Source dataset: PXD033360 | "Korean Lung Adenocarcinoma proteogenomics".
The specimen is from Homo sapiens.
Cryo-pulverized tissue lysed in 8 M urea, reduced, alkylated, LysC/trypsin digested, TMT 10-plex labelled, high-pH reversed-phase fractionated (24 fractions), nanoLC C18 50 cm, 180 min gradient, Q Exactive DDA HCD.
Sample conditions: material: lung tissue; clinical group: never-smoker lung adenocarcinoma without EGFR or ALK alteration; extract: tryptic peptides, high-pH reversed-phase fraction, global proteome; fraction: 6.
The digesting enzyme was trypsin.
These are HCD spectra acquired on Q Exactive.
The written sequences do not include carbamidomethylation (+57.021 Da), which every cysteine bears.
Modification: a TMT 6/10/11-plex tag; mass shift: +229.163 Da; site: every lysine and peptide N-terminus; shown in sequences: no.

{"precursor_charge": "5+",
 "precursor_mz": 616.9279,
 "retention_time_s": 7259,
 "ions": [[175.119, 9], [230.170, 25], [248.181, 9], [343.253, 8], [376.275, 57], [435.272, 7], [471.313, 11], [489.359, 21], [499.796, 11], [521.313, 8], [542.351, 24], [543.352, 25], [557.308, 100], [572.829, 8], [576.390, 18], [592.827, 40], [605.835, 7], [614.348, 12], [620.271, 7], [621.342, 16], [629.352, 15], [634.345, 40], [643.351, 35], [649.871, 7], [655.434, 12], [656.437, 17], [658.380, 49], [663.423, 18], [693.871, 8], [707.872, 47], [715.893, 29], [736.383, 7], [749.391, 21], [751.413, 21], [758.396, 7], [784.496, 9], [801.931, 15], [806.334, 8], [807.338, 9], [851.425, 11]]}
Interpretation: LQRELEDATETADAM[Oxidation]NREVSSLK (confidence 0.90)
Modifications: oxidation on M15; Formula: C122[13C]8H220N34[15N]2O47S; Theoretical neutral mass: 3079.5861 Da; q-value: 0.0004; Protein: Myosin-9 (MYH9, P35579); Species: Homo sapiens; Neutral mass: 3079.603 Da; Stretches of unproven order: R3-L5, A12-D13, A14-V19
Annotated peaks:
230.170	cleaved tag
343.253	b1
376.275	y1
435.272	b5++
471.313	b2
489.359	y2
499.796	b6++
557.308	b7++
572.829	y8-NH3++
576.390	y3
592.827	b8++
634.345	b9-H2O++
643.351	b9++
663.423	y4
707.872	b10++
749.391	b11-H2O++
758.396	b11++
851.425	b13++